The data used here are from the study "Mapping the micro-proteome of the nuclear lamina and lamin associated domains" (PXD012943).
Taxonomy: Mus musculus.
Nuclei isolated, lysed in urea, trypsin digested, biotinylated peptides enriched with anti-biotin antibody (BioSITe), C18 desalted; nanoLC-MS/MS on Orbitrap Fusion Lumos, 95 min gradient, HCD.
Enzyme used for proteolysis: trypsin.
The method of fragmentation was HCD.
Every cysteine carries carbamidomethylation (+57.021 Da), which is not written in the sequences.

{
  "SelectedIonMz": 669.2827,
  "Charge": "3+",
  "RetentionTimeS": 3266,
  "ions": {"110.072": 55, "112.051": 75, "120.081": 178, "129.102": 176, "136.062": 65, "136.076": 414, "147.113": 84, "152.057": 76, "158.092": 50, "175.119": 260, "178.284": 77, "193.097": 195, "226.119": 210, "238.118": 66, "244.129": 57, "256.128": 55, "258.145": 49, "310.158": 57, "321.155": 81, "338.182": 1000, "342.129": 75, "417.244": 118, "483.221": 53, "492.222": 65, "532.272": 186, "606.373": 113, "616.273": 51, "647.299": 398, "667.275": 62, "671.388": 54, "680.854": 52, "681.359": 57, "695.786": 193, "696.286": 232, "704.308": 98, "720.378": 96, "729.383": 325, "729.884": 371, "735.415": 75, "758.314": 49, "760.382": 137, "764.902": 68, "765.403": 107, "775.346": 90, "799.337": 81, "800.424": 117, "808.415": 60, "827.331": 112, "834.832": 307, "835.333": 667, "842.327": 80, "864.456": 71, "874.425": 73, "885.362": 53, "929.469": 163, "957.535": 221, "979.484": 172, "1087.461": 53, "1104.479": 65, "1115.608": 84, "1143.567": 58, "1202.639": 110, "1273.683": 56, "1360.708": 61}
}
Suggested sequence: GYDRGYDRYEDYDYR (prob. 90%)
Molecular formula: C88H116N24O31
Calculated mass: 2004.8238 Da
Precursor neutral mass: 2004.826 Da
Residues the ladder does not order: G1-R4, G5-D7, R8-D11, Y12-D13
Interpreted peaks: 338.182 y2 | 136.076 imm Y | 834.832 b13^2+ | 175.119 y1 | 696.286 b11^2+ iso1 | 193.097 a2 | 695.786 b11^2+ | 827.331 b7 | 321.155 y2-NH3 | 799.337 a7 | 842.327 y6-H2O | 492.222 b4 | 616.273 y4 | 158.092 y1-NH3
Apparently also in the isolation window: TSGRVAVEEVDEEGKFVR (3+), giving 606.373 y5 | 671.388 b7 | 735.415 y6 | 800.424 b8 | 864.456 y7 | 929.469 b9 | 979.484 y8 | 1143.567 b11